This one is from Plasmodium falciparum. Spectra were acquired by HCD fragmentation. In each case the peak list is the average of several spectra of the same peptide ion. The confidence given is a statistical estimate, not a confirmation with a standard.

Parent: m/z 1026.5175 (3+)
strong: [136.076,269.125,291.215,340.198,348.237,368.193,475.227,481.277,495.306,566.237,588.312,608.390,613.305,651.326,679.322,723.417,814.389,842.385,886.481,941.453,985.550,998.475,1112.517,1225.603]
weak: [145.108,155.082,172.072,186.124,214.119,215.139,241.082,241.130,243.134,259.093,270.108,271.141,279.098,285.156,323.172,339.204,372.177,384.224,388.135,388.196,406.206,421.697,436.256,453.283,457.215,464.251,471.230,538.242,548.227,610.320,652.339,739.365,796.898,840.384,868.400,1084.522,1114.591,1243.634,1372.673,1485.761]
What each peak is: y1+ +K(itraq4) 291.215 | y2+ +G 348.237 | y3+ +F 495.306 | y4+ +L 608.390 | y5+ +D 723.417 | y6+ +Y 886.481 | y7+ +V 985.550 | y8+ +E 1114.591 | y9+ +E 1243.634 | y10+ +E 1372.673 | y11+ +I 1485.761 | b3+ +(itraq4)-SSS 406.206 | b4+ +C(cam) 566.237 | b5+ +I 679.322 | b6+ +Y 842.385 | b7+ +V 941.453 | b8+ +G 998.475 | b9+ +N 1112.517 | b10+ +L 1225.603 | b3-H2O+ 388.196 | b4-H2O+ 548.227 | a4+ 538.242 | a5+ 651.326 | a6+ 814.389 | a9+ 1084.522 | int PG 155.082 | int GN 172.072 | int NV-CO 186.124 | int NV 214.119 | int IE-CO 215.139 | int EE-H2O 241.082 | int IE 243.134 | int EE 259.093 | int PGN 269.125 | int VGN 271.141 | int YD 279.098 | int GNL 285.156 | int PGNV 368.193 | int IEE 372.177 | int VGNL 384.224 | int EEE 388.135 | int PGNVI 481.277 | int PGNVIE 610.320 | Imm-Y 136.076 | cleaved tag 145.108 | a5+ 13C 652.339
ID: (itraq4)-SSSC(cam)IYVGNLPGNVIEEEVYDLFGK(itraq4) [0.99]
Molecular formula: C132[13C]6H213N31[15N]2O44S
Theoretical neutral mass: 3076.5307 Da
Bond coverage: 19 of 24
Residues whose order the peaks leave open: S1-S3, P11-V14